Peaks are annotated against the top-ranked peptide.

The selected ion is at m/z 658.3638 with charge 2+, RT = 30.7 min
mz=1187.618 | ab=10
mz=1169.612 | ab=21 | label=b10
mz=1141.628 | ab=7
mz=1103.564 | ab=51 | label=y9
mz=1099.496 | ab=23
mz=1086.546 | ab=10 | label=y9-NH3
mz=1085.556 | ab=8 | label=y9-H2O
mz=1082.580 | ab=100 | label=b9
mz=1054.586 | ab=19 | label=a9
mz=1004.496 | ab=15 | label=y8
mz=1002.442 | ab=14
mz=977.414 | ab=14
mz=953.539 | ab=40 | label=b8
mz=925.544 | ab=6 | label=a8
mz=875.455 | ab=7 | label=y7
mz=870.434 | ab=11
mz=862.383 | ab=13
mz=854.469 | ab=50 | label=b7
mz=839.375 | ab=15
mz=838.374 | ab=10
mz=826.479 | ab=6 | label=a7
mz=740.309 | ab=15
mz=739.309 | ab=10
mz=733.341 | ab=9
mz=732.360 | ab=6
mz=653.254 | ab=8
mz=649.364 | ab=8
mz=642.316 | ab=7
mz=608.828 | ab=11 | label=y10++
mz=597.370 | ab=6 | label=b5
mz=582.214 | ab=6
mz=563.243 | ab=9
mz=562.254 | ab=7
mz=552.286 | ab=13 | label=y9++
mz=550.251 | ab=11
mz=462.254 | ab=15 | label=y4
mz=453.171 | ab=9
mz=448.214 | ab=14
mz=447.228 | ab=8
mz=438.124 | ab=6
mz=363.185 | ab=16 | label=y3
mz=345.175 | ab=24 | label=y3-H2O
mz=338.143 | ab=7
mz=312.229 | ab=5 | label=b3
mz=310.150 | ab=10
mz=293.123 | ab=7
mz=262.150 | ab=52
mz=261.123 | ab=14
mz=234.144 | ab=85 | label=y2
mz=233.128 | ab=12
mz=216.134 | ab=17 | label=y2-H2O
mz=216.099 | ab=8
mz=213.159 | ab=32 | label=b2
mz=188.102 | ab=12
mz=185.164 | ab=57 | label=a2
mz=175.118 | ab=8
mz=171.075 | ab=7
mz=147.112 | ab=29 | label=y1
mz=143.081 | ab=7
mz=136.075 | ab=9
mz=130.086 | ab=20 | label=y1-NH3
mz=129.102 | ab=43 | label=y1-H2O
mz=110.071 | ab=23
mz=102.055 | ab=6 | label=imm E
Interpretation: VIVERQEVESK (high)
Mods: none | Calculated monoisotopic mass: 1314.7143 Da | Precursor mass error: -1.0 ppm | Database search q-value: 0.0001 | Source protein: Co-chaperonin GroES 1 (groES1, Q9KNR6) | Protein's organism: Vibrio cholerae | Measured neutral mass: 1314.713 Da

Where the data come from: The sample material stems from Vibrio cholerae O1 biovar El Tor str. N16961. The sample: material: cell lysate immunoprecipitate; genotype: wild type with SPA-tagged vcdP over-expression plasmid; treatment: anti-FLAG pull-down; medium: LB; time: mid-log phase. Digestion of the proteins employed trypsin. Note that the data were acquired on Q Exactive Plus with HCD fragmentation.